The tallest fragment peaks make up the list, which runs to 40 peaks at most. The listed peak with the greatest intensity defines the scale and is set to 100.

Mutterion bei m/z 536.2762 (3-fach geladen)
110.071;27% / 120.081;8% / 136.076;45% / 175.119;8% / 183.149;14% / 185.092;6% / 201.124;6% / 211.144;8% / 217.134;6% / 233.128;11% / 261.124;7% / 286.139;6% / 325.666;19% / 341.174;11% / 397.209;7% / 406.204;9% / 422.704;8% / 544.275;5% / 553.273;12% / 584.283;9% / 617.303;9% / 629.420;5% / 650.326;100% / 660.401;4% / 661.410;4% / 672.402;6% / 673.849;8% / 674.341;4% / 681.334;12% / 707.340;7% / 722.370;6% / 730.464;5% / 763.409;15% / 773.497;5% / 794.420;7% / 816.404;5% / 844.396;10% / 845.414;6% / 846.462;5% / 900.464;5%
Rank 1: YPLADFHLPFGSSR (confidence 90%)
Mods: none
Calculated monoisotopic mass: 1605.7940 Da
Mass error: +8.0 ppm
Matched intensity: 79%
Bond coverage: 9 of 13
Order taken from the database: A4-F6, G11-S13
Peak assignments:
110.071;27% <immonium H> / 120.081;8% <immonium F> / 136.076;45% <immonium Y> / 175.119;8% <y1> / 183.149;14% <int PL-CO> / 185.092;6% <unknown> / 201.124;6% <unknown> / 211.144;8% <int PL> / 217.134;6% <unknown> / 233.128;11% <a2> / 261.124;7% <b2> / 286.139;6% <unknown> / 325.666;19% <y6^2> / 341.174;11% <unknown> / 397.209;7% <int PLAD> / 406.204;9% <y4> / 422.704;8% <b7^2> / 544.275;5% <int PLADF> / 553.273;12% <y5> / 584.283;9% <unknown> / 617.303;9% <y11^2> / 629.420;5% <unknown> / 650.326;100% <y6> / 660.401;4% <unknown> / 661.410;4% <unknown> / 672.402;6% <unknown> / 673.849;8% <y12^2> / 674.341;4% <unknown> / 681.334;12% <int PLADFH> / 707.340;7% <b6> / 722.370;6% <y13^2> / 730.464;5% <unknown> / 763.409;15% <y7> / 773.497;5% <unknown> / 794.420;7% <unknown> / 816.404;5% <a7> / 844.396;10% <b7> / 845.414;6% <unknown> / 846.462;5% <unknown> / 900.464;5% <y8>

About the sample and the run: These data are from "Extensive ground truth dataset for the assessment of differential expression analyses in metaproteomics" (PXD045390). Proteolysis was carried out with trypsin. Setup: Orbitrap Exploris 480, HCD.